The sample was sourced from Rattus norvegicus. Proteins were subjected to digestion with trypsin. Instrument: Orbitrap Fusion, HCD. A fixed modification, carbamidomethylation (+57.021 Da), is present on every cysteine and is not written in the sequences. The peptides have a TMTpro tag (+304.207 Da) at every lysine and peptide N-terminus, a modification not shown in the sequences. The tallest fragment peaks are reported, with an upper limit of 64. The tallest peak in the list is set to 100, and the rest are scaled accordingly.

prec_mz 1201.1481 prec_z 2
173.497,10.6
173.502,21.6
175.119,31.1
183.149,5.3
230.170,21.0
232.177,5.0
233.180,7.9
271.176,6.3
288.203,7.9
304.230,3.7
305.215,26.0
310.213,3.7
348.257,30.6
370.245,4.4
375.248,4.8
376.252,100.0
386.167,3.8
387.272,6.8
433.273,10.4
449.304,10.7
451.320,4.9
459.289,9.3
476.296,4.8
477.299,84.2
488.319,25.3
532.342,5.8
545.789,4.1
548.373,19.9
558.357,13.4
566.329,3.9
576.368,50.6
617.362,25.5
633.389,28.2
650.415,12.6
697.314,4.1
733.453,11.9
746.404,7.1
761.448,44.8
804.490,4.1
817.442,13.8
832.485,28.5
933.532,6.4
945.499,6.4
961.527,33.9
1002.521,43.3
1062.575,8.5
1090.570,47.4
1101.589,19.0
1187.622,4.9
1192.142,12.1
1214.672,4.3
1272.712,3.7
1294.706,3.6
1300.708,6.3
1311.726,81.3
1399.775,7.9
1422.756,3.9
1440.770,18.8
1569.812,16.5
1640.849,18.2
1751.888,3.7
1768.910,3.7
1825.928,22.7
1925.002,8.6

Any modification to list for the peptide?
No.

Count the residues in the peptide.
20 amino acid residues.

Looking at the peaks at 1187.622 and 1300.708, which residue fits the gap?
The interval measures 113.086 and matches leucine or isoleucine (L/I), residue mass 113.084.

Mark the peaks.
* 175.119 = y1
* 271.176 = y2-NH3
* 288.203 = y2
* 305.215 = whole tag
* 310.213 = int PIV
* 348.257 = a1
* 370.245 = y3-NH3
* 376.252 = b1
* 386.167 = int GQAE
* 387.272 = y3
* 449.304 = a2
* 459.289 = b2-H2O
* 477.299 = b2
* 488.319 = y4
* 548.373 = a3
* 558.357 = b3-H2O
* 566.329 = int PIVGQA
* 576.368 = b3
* 617.362 = y5
* 633.389 = b4
* 733.453 = a5
* 746.404 = y6
* 761.448 = b5
* 804.490 = a6
* 817.442 = y7
* 832.485 = b6
* 933.532 = a7
* 945.499 = y8
* 961.527 = b7
* 1002.521 = y9
* 1062.575 = a8
* 1090.570 = b8
* 1101.589 = y10
* 1187.622 = b9
* 1192.142 = precursor-H2O++
* 1214.672 = y11
* 1272.712 = a10
* 1294.706 = y12-NH3
* 1300.708 = b10
* 1311.726 = y12
* 1399.775 = b11
* 1422.756 = y13-H2O
* 1440.770 = y13
* 1569.812 = y14
* 1640.849 = y15
* 1751.888 = y16-NH3
* 1768.910 = y16
* 1825.928 = y17
* 1925.002 = y18

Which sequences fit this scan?
ATVGQAEEPIVGQAEETVLR
Confidence: secure, 99%